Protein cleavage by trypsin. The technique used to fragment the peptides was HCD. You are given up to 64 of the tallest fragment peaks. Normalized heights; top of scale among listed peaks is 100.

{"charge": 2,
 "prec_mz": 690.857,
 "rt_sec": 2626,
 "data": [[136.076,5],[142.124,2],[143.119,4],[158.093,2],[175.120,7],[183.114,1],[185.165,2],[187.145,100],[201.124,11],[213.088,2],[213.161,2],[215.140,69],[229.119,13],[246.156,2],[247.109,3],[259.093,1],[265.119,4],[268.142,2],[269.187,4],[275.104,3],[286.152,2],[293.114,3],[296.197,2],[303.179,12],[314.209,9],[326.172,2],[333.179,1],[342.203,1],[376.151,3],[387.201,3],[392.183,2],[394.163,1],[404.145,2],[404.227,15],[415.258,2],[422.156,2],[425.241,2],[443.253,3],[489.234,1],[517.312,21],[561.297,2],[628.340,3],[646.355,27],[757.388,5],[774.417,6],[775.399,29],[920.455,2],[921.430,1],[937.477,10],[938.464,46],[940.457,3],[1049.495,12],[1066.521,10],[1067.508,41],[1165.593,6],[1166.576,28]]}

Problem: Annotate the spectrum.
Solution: imm. Y 136.076 | y(1)-NH3 158.093 | y(1) 175.120 | internal LV-CO 185.165 | a(2) 187.145 | internal VE-CO 201.124 | internal LV 213.161 | b(2) 215.140 | internal VE 229.119 | y(2) 246.156 | internal Q(+0.98)E 259.093 | internal EY-CO 265.119 | internal EY-H2O 275.104 | y(3)-NH3 286.152 | internal EY 293.114 | b(3)-H2O 296.197 | y(3) 303.179 | b(3) 314.209 | internal LVE 342.203 | y(4)-NH3 387.201 | internal VEY 392.183 | internal EYQ(+0.98)-H2O 404.145 | y(4) 404.227 | a(4) 415.258 | internal EYQ(+0.98) 422.156 | b(4)-H2O 425.241 | b(4) 443.253 | y(5) 517.312 | y(6)-H2O 628.340 | y(6) 646.355 | y(7)-H2O 757.388 | y(7) 775.399 | y(8)-H2O 920.455 | y(8)-NH3 921.430 | y(8) 938.464 | y(9)-H2O 1049.495 | y(9) 1067.508 | y(10) 1166.576

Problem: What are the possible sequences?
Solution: TLVEYQ(+0.98)ELTGAR (99%)

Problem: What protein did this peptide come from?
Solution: RNA-binding protein Nova-1 (NOVA1, P51513), residues 443 to 454; number of other genes with the same peptide: 1.

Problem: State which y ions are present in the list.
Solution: y1, y2, y3, y4, y5, y6, y7, y8, y9 and y10.

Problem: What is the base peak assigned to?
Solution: m/z 187.145 is identified as a(2), representing the first 2 residues (TL), charge 1+, minus CO.